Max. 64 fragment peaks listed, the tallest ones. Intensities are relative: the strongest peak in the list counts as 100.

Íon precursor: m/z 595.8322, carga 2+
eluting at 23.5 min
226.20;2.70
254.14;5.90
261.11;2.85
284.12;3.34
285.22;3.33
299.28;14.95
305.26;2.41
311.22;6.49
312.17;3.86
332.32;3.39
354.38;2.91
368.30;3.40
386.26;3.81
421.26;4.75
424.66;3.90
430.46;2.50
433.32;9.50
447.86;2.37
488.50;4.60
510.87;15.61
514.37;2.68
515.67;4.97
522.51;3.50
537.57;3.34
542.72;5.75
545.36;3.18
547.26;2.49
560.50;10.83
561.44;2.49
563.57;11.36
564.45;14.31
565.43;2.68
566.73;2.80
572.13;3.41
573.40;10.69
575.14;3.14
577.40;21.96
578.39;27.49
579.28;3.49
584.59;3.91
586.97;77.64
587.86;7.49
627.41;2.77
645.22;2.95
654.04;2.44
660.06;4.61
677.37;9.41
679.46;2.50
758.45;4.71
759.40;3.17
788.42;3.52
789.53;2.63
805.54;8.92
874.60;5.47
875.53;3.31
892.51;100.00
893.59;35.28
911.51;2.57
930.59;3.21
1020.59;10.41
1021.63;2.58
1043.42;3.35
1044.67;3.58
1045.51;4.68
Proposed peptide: [+57.0215]-IKSQLMTANK (confidence 75%); other (confidence 25%)
Measured neutral mass: 1189.650 Da
Peak assignments:
226.20;2.70 (none)
254.14;5.90 (none)
261.11;2.85 (none)
284.12;3.34 (none)
285.22;3.33 (none)
299.28;14.95 (b2)
305.26;2.41 (none)
311.22;6.49 (none)
312.17;3.86 (none)
332.32;3.39 (y3)
354.38;2.91 (none)
368.30;3.40 (b3-18)
386.26;3.81 (b3)
421.26;4.75 (none)
424.66;3.90 (none)
430.46;2.50 (none)
433.32;9.50 (y4)
447.86;2.37 (none)
488.50;4.60 (none)
510.87;15.61 (y9^2)
514.37;2.68 (b4)
515.67;4.97 (none)
522.51;3.50 (none)
537.57;3.34 (none)
542.72;5.75 (none)
545.36;3.18 (none)
547.26;2.49 (none)
560.50;10.83 (none)
561.44;2.49 (none)
563.57;11.36 (none)
564.45;14.31 (y5)
565.43;2.68 (y5+i)
566.73;2.80 (none)
572.13;3.41 (none)
573.40;10.69 (none)
575.14;3.14 (none)
577.40;21.96 (none)
578.39;27.49 (none)
579.28;3.49 (none)
584.59;3.91 (none)
586.97;77.64 (parent-18^2)
587.86;7.49 (none)
627.41;2.77 (b5)
645.22;2.95 (none)
654.04;2.44 (none)
660.06;4.61 (none)
677.37;9.41 (y6)
679.46;2.50 (none)
758.45;4.71 (b6)
759.40;3.17 (none)
788.42;3.52 (y7-17)
789.53;2.63 (none)
805.54;8.92 (y7)
874.60;5.47 (y8-18)
875.53;3.31 (none)
892.51;100.00 (y8)
893.59;35.28 (y8+i)
911.51;2.57 (none)
930.59;3.21 (b8)
1020.59;10.41 (y9)
1021.63;2.58 (y9+i)
1043.42;3.35 (none)
1044.67;3.58 (b9)
1045.51;4.68 (none)

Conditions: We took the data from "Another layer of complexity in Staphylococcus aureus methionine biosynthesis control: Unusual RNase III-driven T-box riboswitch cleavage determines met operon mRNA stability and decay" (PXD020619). The sample was sourced from Staphylococcus aureus subsp. aureus str. Newman. Sample details: strain: Newman; material: cells; medium: chemically defined medium without methionine; treatment: methionine addition after methionine deprivation; dose: 10 mM methionine; time: 60 min after methionine addition; method: Orbitrap Elite, label-free. Proteins were cut into peptides with trypsin. The peptide ions were fragmented by CID. Fragment masses are of low resolution, good to about 0.5 m/z.